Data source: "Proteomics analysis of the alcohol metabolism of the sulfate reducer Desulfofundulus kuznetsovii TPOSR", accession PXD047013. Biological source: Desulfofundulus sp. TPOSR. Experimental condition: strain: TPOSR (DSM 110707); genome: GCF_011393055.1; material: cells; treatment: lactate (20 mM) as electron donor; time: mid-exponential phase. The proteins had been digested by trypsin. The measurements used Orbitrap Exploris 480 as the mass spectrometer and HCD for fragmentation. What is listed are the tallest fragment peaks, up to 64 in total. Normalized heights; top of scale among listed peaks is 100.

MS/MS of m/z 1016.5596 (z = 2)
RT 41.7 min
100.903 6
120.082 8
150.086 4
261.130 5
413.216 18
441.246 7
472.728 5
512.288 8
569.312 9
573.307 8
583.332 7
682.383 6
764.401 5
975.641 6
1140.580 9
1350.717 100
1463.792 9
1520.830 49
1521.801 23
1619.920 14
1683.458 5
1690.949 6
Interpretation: AAAQAVGLPLYQYLGGVNAR (confidence 90%)
Mods: none; Elemental formula: C92H146N26O26; Theoretical neutral mass: 2031.0902 Da; Precursor error: +7.1 ppm; Share of listed intensity explained: 74%; Backbone bonds with an ion: 7 of 19; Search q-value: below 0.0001; Observed mass: 2031.105 Da
Annotation: b5 = 413.216, b6 = 512.288, b7 = 569.312, y6 = 573.307, b8 = 682.383, y10 = 1140.580, y12 = 1350.717, y13 = 1463.792, y14 = 1520.830, y15 = 1619.920, y16 = 1690.949